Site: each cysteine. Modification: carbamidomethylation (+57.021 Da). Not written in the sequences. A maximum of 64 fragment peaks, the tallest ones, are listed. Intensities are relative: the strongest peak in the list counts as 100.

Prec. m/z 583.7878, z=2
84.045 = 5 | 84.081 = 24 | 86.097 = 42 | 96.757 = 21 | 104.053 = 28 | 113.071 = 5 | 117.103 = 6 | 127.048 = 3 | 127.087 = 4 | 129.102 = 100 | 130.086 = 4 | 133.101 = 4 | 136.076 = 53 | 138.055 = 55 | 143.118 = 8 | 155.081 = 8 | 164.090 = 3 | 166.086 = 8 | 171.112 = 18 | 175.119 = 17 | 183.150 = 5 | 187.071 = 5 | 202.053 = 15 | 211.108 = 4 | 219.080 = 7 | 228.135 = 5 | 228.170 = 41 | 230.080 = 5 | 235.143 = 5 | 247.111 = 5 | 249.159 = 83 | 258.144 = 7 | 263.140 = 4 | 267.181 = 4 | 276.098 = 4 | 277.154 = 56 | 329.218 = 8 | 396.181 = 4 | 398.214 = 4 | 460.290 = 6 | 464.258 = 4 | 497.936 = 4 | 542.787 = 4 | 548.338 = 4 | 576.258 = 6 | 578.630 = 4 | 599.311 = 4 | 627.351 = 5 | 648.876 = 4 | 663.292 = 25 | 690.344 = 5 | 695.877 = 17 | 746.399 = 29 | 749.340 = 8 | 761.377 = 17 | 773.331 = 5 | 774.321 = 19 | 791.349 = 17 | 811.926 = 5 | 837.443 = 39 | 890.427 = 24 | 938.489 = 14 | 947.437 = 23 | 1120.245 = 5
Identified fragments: [(576.258, "y5"), (663.292, "y6 +S"), (791.349, "y7 +Q"), (396.181, "y7²⁺"), (890.427, "y8 +V"), (277.154, "b2 +LY"), (129.102, "y1-H2O"), (130.086, "y1-NH3"), (258.144, "y2-H2O"), (773.331, "y7-H2O"), (774.321, "y7-NH3"), (249.159, "a2"), (84.045, "immonium E-H2O"), (84.081, "immonium K-NH3"), (86.097, "immonium L/I"), (136.076, "immonium Y")]
Peptide candidates:
  LYVQSADNEK: very likely, 90%
Modified residues: none; Calculated monoisotopic mass: 1165.5615 Da; Intensity explained: 48%

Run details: Sample species: Trichoplax sp. H2. Conditions of this sample: material: whole animals. The protease here was trypsin. Data were collected with HCD fragmentation on Q Exactive.